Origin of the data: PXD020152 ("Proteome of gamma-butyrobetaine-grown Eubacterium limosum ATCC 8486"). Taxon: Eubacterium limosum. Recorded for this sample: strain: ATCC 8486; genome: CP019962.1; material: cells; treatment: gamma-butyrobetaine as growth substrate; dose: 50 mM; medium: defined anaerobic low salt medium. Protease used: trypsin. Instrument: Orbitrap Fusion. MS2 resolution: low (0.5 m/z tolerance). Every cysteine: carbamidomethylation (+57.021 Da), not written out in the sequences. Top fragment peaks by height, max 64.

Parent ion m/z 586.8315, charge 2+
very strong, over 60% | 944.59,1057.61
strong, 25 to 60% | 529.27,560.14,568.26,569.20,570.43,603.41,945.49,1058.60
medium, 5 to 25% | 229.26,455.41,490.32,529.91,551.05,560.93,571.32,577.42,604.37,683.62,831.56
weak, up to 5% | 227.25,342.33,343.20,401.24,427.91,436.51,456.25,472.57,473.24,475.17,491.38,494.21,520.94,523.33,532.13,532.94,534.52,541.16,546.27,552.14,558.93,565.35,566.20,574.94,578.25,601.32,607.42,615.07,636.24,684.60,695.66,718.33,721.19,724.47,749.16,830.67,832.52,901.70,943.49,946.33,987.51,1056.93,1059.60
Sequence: AAEAFLDIILP (prob. 0.99)
Error: -0.4 ppm; Matched intensity: 60%; Bond coverage: 8 of 10; Residues the ladder does not order: A1-E3
Peak assignments: 229.26 (y2 +LP) | 342.33 (y3 +I) | 455.41 (y4 +I) | 570.43 (y5 +D) | 683.62 (y6 +L) | 830.67 (y7 +F) | 901.70 (y8 +A) | 343.20 (b4) | 490.32 (b5 +F) | 603.41 (b6 +L) | 718.33 (b7 +D) | 831.56 (b8 +I) | 944.59 (b9 +I) | 1057.61 (b10 +L) | 456.25 (y4+i) | 491.38 (b5+i) | 571.32 (y5+i) | 604.37 (b6+i) | 684.60 (y6+i) | 832.52 (b8+i) | 945.49 (b9+i) | 1058.60 (b10+i)